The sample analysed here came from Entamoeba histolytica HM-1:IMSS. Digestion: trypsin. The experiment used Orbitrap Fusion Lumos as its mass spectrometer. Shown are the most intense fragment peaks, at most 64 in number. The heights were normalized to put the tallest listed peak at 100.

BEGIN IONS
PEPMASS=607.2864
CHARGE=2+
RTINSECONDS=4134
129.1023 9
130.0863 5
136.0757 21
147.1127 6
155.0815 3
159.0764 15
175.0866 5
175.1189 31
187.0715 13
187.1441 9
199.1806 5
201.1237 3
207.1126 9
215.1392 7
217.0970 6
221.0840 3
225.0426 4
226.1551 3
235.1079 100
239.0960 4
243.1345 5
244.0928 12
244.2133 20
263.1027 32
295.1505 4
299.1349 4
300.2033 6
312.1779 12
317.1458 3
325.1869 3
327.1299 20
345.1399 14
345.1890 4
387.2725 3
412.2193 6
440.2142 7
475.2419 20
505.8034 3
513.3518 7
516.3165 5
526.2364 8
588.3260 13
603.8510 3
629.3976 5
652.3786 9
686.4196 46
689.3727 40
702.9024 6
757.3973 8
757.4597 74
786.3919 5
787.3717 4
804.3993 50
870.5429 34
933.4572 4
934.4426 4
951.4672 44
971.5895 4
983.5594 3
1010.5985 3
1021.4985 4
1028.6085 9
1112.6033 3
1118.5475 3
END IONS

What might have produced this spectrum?
DFFDTLYHR [0.99]

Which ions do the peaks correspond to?
175.1189 is y(1), 312.1779 is y(2), 475.2419 is y(3), 588.3260 is y(4), 689.3727 is y(5), 345.1890 is y(5)++, 804.3993 is y(6), 951.4672 is y(7), 263.1027 is b(2), 295.1505 is y(2)-NH3, 786.3919 is y(6)-H2O, 787.3717 is y(6)-NH3, 933.4572 is y(7)-H2O, 934.4426 is y(7)-NH3, 235.1079 is a(2), 187.1441 is int(TL-CO), 215.1392 is int(TL), 136.0757 is imm Y
Probable second peptide in the scan: DAGTIAGLEVLR (2+), giving 187.0715 is b(2), 244.0928 is b(3), 345.1399 is b(4), 387.2725 is y(3), 516.3165 is y(4), 629.3976 is y(5), 686.4196 is y(6), 757.4597 is y(7), 870.5429 is y(8), 971.5895 is y(9), 1028.6085 is y(10)